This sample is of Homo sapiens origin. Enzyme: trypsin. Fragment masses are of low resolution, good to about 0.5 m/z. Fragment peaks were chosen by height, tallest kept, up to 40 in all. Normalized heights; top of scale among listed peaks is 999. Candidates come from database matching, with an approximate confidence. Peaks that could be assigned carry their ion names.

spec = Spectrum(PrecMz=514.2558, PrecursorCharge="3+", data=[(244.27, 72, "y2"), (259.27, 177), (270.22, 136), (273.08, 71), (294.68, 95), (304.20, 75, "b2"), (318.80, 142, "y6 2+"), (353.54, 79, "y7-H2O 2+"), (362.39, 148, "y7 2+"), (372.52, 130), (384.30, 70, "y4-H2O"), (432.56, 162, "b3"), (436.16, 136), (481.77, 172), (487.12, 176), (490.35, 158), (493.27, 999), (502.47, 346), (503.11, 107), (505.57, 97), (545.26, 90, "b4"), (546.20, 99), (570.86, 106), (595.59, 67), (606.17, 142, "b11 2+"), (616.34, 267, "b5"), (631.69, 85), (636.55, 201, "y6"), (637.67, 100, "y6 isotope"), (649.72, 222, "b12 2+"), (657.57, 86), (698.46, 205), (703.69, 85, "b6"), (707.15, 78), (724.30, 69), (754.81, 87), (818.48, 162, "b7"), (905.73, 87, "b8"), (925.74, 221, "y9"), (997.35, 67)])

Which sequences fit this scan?
M(+15.99)RQIASDSPHASPK (firm)

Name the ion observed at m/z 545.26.
The peak at m/z 545.26 is assigned to b4, which represents the first 4 residues (MRQI), charge 1+.

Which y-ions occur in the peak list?
y2, y6, y7 and y9.

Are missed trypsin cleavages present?
Yes: after R2 (1 in all).